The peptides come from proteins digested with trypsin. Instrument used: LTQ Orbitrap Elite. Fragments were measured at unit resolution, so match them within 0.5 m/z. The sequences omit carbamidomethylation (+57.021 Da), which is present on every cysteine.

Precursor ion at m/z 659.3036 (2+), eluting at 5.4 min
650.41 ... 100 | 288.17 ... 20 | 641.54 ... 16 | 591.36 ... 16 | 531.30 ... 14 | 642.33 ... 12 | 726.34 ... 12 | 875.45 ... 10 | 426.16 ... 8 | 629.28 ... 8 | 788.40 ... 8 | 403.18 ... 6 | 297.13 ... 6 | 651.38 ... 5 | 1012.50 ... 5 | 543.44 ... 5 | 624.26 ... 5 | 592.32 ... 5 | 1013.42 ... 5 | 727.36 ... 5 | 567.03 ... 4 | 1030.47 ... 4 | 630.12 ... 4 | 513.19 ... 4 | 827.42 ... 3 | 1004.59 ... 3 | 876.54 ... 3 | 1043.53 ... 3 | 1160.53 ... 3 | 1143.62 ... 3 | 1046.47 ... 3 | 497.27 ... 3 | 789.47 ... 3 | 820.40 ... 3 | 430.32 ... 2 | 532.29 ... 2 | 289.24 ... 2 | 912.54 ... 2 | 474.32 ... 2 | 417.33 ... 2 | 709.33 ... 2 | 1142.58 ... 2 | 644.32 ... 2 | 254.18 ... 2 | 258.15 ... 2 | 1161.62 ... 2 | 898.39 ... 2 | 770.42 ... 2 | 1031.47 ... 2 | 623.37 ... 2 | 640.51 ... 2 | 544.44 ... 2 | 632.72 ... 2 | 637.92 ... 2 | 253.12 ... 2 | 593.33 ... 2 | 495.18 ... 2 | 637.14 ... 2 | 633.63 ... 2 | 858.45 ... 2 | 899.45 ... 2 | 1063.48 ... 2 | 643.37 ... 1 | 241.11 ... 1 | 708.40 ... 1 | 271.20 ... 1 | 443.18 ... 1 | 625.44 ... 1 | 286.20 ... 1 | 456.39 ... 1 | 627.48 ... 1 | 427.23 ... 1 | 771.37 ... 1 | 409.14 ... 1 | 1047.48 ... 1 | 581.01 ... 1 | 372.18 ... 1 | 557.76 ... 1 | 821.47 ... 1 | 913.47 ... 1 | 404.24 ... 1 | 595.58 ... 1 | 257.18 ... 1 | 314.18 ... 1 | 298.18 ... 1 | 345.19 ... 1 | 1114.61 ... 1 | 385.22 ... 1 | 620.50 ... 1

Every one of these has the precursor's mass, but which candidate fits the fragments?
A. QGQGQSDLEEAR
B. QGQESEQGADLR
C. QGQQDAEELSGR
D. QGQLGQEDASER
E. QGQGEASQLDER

B
Count of matched b and y ions: 6 for A, 13 for B, 7 for C, 7 for D and 8 for E.

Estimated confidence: 0.99
Marked peaks: 650.41 parent-H2O++ | 288.17 y_2+ | 531.30 y_5+ | 875.45 y_8+ | 426.16 b_4-NH3+ | 788.40 y_7+ | 403.18 y_3+ | 297.13 b_3-NH3+ | 1012.50 b_10-H2O+ | 1030.47 b_10+ | 513.19 b_5-NH3+ | 827.42 b_8-NH3+ | 1004.59 y_9+ | 876.54 y_8+ isotope | 1143.62 b_11+ | 789.47 y_7+ isotope | 532.29 y_5+ isotope | 474.32 y_4+ | 1031.47 b_10+ isotope | 427.23 b_4-NH3+ isotope | 404.24 y_3+ isotope